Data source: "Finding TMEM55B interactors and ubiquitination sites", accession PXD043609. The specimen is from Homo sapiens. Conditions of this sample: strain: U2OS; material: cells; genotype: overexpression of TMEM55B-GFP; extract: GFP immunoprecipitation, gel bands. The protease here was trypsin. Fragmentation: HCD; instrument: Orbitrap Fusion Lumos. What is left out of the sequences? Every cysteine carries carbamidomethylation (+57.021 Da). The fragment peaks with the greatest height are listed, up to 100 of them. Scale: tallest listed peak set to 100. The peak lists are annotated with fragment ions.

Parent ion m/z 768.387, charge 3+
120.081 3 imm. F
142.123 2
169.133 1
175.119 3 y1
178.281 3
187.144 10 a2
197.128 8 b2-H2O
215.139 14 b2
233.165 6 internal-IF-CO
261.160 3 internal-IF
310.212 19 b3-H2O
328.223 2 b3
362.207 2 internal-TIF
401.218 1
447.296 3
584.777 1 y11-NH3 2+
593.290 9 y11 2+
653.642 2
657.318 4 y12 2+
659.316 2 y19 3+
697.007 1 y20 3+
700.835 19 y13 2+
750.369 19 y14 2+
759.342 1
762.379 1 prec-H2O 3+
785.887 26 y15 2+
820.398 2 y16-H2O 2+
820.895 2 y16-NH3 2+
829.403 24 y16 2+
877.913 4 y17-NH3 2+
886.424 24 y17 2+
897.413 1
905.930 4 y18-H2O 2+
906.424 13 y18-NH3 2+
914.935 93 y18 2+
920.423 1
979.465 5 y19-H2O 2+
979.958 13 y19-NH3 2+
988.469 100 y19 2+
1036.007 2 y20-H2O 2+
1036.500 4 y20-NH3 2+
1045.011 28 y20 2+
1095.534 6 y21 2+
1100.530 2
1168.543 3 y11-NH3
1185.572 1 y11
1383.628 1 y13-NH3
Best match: LTIFGNSAVSQPASSSNHSSRR
Confidence in the match: confident
Calculated monoisotopic mass: 2302.1414 Da | Matched intensity: 97% | Backbone bonds with an ion: 12 of 21 | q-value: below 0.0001 | Protein: E3 ubiquitin-protein ligase NEDD4 (NEDD4, P46934) | Location: 724-745 | Observed mass: 2302.139 Da